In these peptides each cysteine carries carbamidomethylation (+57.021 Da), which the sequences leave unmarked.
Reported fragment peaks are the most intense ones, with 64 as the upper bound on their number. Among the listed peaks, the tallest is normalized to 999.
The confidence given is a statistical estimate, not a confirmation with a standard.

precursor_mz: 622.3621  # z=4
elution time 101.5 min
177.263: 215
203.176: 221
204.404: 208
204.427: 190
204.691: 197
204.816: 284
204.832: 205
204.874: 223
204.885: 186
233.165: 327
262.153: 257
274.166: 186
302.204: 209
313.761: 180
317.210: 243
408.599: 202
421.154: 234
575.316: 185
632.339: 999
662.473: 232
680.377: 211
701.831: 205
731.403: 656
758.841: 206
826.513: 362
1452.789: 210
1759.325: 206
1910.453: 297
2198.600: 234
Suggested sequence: FIQKVPIPCYLIALVVGALESR [highly likely, 90%]
Formula: C117H192N28O29S
Calculated monoisotopic mass: 2485.4131 Da
Precursor mass error: +2.5 ppm
Explained intensity: 42%
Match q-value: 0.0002
Measured neutral mass: 2485.419 Da
Assigned peaks:
y2	262.153
y5	575.316
y6	632.339
y7	731.403
b7	826.513
b11(2+)	680.377
a2	233.165
int. PCY	421.154

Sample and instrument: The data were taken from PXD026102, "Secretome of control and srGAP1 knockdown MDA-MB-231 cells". Taxonomy: Homo sapiens. The sample: strain: MDA-MB-231; material: conditioned medium (secretome); health: breast cancer; time: 48 h conditioning. Protease: trypsin. The peptides were measured on Q Exactive HF.